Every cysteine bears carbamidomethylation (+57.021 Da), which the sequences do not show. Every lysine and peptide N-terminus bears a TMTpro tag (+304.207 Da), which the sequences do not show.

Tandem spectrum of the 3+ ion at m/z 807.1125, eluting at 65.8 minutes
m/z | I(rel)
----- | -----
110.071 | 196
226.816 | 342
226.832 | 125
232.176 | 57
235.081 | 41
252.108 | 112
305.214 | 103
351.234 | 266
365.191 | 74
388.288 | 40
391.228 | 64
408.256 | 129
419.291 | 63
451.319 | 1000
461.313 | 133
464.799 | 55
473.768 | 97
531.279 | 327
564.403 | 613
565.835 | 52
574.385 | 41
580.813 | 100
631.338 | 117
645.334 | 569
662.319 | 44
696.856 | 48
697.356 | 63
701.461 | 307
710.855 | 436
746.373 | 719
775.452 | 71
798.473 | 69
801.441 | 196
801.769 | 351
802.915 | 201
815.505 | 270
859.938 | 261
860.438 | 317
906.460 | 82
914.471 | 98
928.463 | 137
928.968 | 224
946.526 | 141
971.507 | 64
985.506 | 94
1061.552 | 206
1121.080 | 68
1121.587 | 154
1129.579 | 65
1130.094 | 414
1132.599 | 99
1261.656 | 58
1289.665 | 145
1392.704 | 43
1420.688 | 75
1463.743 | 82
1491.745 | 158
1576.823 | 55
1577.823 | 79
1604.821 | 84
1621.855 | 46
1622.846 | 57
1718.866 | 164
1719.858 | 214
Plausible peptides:
* RPVSSDDVEMAINHIK | 85%
* RPVSSDDVEMALNHIK | 15%
Chemical formula: C92[13C]14H177N25[15N]4O32S; Calculated monoisotopic mass: 2418.3186 Da; Precursor error: -1.2 ppm; Bond coverage: 11 of 15; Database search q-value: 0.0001; Observed mass: 2418.316 Da; Stretches of unproven order: P2-D6
Labelled peaks under the best match: imm(H) 110.071, internal NH 252.108, cleaved tag 305.214, y3++ 351.234, internal INH 365.191, y4++ 408.256, y1 451.319, b1 461.313, y5++ 464.799, b6++ 473.768, b7++ 531.279, y2 564.403, y7++ 565.835, b8++ 580.813, b9++ 645.334, y3 701.461, b10++ 710.855, b11++ 746.373, y4-NH3 798.473, parent-NH3+++ 801.441, parent-NH3+++ iso1 801.769, b12++ 802.915, y4 815.505, b13++ 859.938, b13++ iso1 860.438, b14++ 928.463, b14++ iso1 928.968, b6 946.526, b7 1061.552, b9 1289.665, a11 1463.743, b11 1491.745, a12 1576.823, a12 iso1 1577.823, b12 1604.821, b13 1718.866, b13 iso1 1719.858

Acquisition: The sample was digested using trypsin. The mass spectrometer used for acquisition was Orbitrap Fusion Lumos.